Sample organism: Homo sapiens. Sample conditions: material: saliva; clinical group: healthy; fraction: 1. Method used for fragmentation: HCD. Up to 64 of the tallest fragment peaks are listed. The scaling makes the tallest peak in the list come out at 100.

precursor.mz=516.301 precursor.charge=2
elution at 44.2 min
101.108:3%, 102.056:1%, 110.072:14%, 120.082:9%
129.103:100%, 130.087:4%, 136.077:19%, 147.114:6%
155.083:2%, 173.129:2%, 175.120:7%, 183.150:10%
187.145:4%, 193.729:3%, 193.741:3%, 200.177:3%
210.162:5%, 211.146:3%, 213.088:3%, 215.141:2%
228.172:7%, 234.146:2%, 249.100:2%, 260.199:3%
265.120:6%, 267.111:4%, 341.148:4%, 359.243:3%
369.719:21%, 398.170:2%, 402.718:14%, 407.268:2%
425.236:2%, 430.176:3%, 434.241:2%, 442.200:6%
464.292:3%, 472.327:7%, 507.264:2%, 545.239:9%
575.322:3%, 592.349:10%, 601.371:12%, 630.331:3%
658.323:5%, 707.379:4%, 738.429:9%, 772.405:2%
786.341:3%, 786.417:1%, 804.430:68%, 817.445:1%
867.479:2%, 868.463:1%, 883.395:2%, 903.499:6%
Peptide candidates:
1. KVPDQGFIK	0.99
PTMs: none; Elemental formula: C48H78N12O13; Intensity explained: 64%; Bond coverage: 8 of 8; From protein: Small proline-rich protein 3 (SPRR3, Q9UBC9); Organism: Homo sapiens; Residues the ladder does not order: none
Peak annotations: {"101.11": "a1", "120.08": "F immonium", "129.10": "y1-H2O", "130.09": "y1-NH3", "147.11": "y1", "200.18": "a2", "210.16": "b2-H2O", "211.15": "b2-NH3", "228.17": "b2", "260.20": "y2", "341.15": "PDQ internal", "398.17": "PDQG internal", "402.72": "y7²⁺", "407.27": "y3", "434.24": "b8-H2O²⁺", "464.29": "y4", "545.24": "PDQGF internal", "575.32": "y5-NH3", "592.35": "y5", "658.32": "PDQGFI internal", "707.38": "y6", "772.41": "b7", "786.42": "y7-H2O", "804.43": "y7", "867.48": "b8-H2O", "868.46": "b8-NH3", "903.50": "y8"}